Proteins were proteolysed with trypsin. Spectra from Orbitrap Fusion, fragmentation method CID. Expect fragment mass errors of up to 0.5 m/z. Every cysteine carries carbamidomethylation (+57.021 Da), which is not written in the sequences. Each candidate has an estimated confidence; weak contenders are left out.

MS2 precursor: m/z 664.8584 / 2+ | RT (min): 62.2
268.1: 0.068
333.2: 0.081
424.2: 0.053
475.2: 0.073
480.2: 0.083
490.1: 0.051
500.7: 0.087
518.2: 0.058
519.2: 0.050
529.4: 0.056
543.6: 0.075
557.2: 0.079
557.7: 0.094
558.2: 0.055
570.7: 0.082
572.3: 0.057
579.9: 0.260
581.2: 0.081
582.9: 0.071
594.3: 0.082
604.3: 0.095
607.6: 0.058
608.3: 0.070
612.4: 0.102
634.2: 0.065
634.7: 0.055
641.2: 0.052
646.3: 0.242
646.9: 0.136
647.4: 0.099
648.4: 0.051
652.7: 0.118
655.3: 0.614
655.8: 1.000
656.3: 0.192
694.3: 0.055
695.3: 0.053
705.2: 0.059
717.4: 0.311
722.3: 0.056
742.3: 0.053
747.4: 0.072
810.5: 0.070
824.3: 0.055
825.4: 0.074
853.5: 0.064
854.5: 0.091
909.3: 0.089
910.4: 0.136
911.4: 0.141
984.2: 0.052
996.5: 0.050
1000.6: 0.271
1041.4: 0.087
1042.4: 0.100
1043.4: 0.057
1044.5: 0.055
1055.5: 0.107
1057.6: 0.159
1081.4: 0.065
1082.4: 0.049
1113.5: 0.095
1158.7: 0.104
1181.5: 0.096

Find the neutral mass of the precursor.
Computed: 1327.702 Da. Method: (m/z − 1.00728) × 2.

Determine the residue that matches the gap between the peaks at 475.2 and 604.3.
The residue matching the gap of 129.1 is glutamate (E), residue mass 129.0.

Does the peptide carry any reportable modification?
No, there is none to report.

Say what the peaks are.
333.2 is y3, 475.2 is y5, 500.7 is y10^2+, 529.4 is y11^2+, 579.9 is y12^2+, 594.3 is b7-18, 604.3 is y6, 612.4 is b7, 655.8 is parent-18^2+, 717.4 is y7, 854.5 is b9, 996.5 is b11, 1000.6 is y10, 1057.6 is y11, 1158.7 is y12

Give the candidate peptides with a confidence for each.
VATGPSVLEAASAR (prob. 0.99)

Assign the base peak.
m/z 655.8 is identified as parent-18^2+, representing the whole peptide after loss of water.

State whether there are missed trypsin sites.
No site was missed.